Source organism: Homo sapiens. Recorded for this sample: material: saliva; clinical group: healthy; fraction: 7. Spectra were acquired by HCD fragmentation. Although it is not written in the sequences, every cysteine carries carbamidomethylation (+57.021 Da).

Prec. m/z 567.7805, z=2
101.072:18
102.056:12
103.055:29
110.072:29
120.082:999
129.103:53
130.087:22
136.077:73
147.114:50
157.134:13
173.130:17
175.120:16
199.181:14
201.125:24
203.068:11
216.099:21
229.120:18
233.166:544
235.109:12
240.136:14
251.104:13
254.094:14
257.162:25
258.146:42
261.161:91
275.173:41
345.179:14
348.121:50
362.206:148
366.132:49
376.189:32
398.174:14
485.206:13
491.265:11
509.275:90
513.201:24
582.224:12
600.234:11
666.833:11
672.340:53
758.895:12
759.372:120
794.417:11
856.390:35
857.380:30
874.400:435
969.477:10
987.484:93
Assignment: FLDSYFSQK
ID confidence: 99%
Elemental formula: C54H75N11O16 | Bond coverage: 8 of 8 | Source protein: Desmoglein-3 (DSG3, P32926) | Taxon: Homo sapiens | Stretches of unproven order: none
Fragment matches: y1 +K 147.114 | y2 +Q 275.173 | y3 +S 362.206 | y4 +F 509.275 | y5 +Y 672.340 | y6 +S 759.372 | y7 +D 874.400 | y8 +L 987.484 | b2 +FL 261.161 | b3 +D 376.189 | y1-H2O 129.103 | y1-NH3 130.087 | y2-H2O 257.162 | y2-NH3 258.146 | y3-NH3 345.179 | y4-H2O 491.265 | y7-H2O 856.390 | y7-NH3 857.380 | y8-H2O 969.477 | a2 233.166 | internal LD-CO 201.125 | internal DS 203.068 | internal SQ 216.099 | internal LD 229.120 | internal FS 235.109 | internal SY 251.104 | internal DSY-H2O 348.121 | internal DSY 366.132 | internal SYF 398.174 | internal SYFS 485.206 | internal DSYF 513.201 | imm Q 101.072 | imm F 120.082 | imm Y 136.077